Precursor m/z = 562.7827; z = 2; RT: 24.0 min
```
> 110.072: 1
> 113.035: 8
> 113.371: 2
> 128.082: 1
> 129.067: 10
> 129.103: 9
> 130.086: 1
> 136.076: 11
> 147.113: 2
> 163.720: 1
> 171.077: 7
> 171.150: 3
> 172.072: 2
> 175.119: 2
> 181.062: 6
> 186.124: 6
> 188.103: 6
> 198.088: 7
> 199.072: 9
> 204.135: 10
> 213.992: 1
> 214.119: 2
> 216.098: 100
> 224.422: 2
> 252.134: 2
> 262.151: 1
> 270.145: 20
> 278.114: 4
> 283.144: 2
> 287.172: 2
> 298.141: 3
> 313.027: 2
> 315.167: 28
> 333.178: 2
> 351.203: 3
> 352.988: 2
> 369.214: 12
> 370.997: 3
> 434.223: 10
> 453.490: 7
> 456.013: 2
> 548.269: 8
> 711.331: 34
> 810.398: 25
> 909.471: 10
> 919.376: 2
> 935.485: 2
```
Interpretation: TNVVYNTEGK (firm, 99%)
PTMs: none
Theoretical neutral mass: 1123.5510 Da
Precursor error: -0.1 ppm
Bond coverage: 8 of 9
Neutral mass: 1123.551 Da
Order not fixed by the main ion series: T1-N2
Peak annotations:
147.113,y1
204.135,y2
333.178,y3
434.223,y4
548.269,y5
711.331,y6
810.398,y7
909.471,y8
216.098,b2
315.167,b3
129.103,y1-H2O
130.086,y1-NH3
186.124,y2-H2O
198.088,b2-H2O
199.072,b2-NH3
298.141,b3-NH3
188.103,a2
287.172,a3
214.119,internal-NV
278.114,internal-YN
136.076,imm Y

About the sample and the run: Sample: Homo sapiens. The spectra were recorded with HCD fragmentation.